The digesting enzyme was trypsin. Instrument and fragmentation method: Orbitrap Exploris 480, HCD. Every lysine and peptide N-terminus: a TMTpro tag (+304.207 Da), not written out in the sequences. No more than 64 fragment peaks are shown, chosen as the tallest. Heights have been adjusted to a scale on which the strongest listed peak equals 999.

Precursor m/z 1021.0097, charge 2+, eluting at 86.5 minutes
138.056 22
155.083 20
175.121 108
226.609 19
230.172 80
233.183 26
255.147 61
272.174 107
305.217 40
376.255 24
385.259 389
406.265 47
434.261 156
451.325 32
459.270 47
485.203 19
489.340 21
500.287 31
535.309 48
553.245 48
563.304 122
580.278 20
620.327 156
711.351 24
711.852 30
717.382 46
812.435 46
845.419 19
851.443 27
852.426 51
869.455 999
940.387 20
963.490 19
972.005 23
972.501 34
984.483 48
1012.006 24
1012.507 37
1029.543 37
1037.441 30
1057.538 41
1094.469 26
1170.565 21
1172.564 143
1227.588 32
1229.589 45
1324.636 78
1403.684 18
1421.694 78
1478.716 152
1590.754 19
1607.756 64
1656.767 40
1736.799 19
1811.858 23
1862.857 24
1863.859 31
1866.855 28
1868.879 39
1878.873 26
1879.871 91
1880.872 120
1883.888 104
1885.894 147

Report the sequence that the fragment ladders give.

The neutral mass of the precursor (m/z 1021.0097, 2+) is 2040.005 Da.

y ladder as read from the C-terminus, with water plus a proton (19.018) as the base:
y1 175.121: +156.103 = R
y2 272.174: +97.053 = P
y3 385.259: +113.085 = L/I
y4 500.287: +115.028 = D
y(n) 812.435: +312.148 = an open gap
y(n) 869.455: +57.020 = G
y(n) 984.483: +115.028 = D
y(n) 1170.565: +186.082 = W
y(n) 1227.588: +57.023 = G
y(n) 1324.636: +97.048 = P
y(n) 1421.694: +97.058 = P
y(n) 1478.716: +57.022 = G
y(n) 1607.756: +129.040 = E
Delta (MH+ - last y): 433.26 = E with the terminal +304.21

b series | from N-terminus | start H+ (1.007):
b1 434.261: +433.254 = E with the terminal +304.21
b2 563.304: +129.043 = E
b3 620.327: +57.023 = G
b4 717.382: +97.055 = P
b(n) 1057.538: +340.156 = an open gap
b(n) 1172.564: +115.026 = D
b(n) 1229.589: +57.025 = G
b(n) 1656.767: +427.178 = an open gap
From the last b ion to the whole peptide (MH+, less water): 366.23 = an open gap

The steps fix EEGPPGWDG[312.148]DLPR, where a mass stands for residues that they leave open. Mass does not tell L from I, so L stands for either.

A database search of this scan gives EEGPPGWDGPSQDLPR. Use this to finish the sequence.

The gap of 312.148 is PSQ, calculated 312.143.
Peptide mass: 2039.987 Da (calculated).

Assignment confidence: near certain, 99%
Labelled peaks: 175.121 -> y1 | 272.174 -> y2 | 385.259 -> y3 | 500.287 -> y4 | 812.435 -> y7 | 869.455 -> y8 | 984.483 -> y9 | 1170.565 -> y10 | 1227.588 -> y11 | 1324.636 -> y12 | 1421.694 -> y13 | 711.351 -> y13++ | 1478.716 -> y14 | 1607.756 -> y15 | 434.261 -> b1 | 563.304 -> b2 | 620.327 -> b3 | 717.382 -> b4 | 1057.538 -> b7 | 1172.564 -> b8 | 1229.589 -> b9 | 1656.767 -> b13 | 255.147 -> y2-NH3 | 851.443 -> y8-H2O | 852.426 -> y8-NH3 | 1403.684 -> y13-H2O | 406.265 -> a1 | 535.309 -> a2 | 1029.543 -> a7 | 1012.006 -> prec-H2O++ | 155.083 -> internal-GP | 553.245 -> internal-PPGWD | 305.217 -> whole tag | 711.852 -> y13++ 13C | 1012.507 -> prec-H2O++ 13C